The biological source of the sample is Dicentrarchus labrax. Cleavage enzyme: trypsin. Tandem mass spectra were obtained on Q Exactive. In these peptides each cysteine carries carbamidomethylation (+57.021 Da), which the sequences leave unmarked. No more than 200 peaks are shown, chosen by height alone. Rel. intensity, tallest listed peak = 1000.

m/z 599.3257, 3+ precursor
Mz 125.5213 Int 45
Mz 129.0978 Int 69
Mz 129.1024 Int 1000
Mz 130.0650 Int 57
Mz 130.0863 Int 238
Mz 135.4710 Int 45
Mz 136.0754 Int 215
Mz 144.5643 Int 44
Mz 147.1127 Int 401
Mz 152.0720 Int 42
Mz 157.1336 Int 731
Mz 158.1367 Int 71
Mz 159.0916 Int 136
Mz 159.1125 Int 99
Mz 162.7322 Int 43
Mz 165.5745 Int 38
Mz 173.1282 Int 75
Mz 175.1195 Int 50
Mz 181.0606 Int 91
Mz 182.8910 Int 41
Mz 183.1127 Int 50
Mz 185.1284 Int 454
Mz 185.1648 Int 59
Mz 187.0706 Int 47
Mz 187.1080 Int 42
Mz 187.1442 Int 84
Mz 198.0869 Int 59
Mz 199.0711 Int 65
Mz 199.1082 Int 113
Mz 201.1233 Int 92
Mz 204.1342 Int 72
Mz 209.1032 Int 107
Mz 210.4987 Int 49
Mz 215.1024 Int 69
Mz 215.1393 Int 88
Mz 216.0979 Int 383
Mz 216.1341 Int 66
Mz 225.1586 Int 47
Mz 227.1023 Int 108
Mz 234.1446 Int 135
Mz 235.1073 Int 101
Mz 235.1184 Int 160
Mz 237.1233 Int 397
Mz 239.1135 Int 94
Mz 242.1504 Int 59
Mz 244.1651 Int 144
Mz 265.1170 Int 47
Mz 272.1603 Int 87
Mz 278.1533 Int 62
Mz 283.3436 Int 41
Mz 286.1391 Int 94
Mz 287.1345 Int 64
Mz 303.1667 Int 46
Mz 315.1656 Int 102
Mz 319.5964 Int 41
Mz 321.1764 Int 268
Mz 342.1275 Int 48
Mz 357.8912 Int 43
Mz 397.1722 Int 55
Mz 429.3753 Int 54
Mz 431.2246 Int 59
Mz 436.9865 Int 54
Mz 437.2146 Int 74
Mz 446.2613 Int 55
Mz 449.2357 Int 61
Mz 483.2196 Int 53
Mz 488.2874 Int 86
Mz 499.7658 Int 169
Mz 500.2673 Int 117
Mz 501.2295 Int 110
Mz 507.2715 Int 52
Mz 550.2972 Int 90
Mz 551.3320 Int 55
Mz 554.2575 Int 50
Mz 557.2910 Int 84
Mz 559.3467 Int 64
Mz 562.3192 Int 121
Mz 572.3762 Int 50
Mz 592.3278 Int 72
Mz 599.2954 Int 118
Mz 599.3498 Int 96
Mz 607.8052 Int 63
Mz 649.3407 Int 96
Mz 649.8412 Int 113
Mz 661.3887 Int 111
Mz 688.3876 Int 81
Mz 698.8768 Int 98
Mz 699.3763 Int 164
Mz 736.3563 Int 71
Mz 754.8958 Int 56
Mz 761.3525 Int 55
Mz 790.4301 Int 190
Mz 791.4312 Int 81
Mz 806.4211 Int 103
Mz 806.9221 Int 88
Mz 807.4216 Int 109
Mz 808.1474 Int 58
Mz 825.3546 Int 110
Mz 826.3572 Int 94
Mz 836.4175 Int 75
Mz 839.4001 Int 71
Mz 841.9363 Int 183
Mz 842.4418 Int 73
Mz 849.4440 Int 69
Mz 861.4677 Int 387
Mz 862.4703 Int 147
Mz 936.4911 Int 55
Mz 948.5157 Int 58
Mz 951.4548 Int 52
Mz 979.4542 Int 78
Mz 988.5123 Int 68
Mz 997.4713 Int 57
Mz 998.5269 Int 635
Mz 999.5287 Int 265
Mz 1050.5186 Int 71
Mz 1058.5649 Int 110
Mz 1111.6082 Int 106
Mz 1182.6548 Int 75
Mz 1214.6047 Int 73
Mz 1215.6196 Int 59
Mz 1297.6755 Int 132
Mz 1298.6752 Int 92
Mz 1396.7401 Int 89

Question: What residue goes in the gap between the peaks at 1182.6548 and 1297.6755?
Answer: The residue matching the gap of 115.0207 is aspartate (D), residue mass 115.0269.

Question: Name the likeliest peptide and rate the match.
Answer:
- IASQVDAIHAEVLQSSK (confidence 99%)

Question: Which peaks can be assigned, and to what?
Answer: y_1-H2O at 129.10, y_1-NH3 at 130.09, y_1 at 147.11, a_2 at 157.13, a_2 isotope at 158.14, b_2 at 185.13, int(DA) at 187.07, int(VD-CO) at 187.11, int(SQ-H2O) at 198.09, int(HA) at 209.10, int(VD) at 215.10, int(SQ) at 216.10, y_2-H2O at 216.13, y_2 at 234.14, int(LQ) at 242.15, a_3 at 244.17, b_3 at 272.16, int(VDA) at 286.14, int(ASQ) at 287.13, y_3-H2O at 303.17, int(SQV) at 315.17, y_3 at 321.18, y_4-H2O at 431.22, int(DAIH) at 437.21, y_4 at 449.24, y_9++ at 499.77, y_9++ isotope at 500.27, y_5 at 562.32, y_12++ at 649.34, y_12++ isotope at 649.84, y_6 at 661.39, y_13++ at 698.88, y_13++ isotope at 699.38, y_7 at 790.43, y_7 isotope at 791.43, y_15++ at 806.42, y_15++ isotope at 806.92, y_15++ 2nd isotope at 807.42, y_16++ at 841.94, y_16++ isotope at 842.44, y_8 at 861.47, y_8 isotope at 862.47, b_10-H2O at 988.51, y_9 at 998.53, y_9 isotope at 999.53, y_10 at 1111.61, y_11 at 1182.65, y_12 at 1297.68, y_12 isotope at 1298.68, y_13 at 1396.74

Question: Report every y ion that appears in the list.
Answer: y1, y2, y3, y4, y5, y6, y7, y8, y9, y10, y11, y12, y13, y15 and y16.

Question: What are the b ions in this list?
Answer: b2 and b3.

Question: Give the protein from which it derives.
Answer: Apolipoprotein Ba (apoba, A0A8C4DSJ0), residues 4297 to 4313.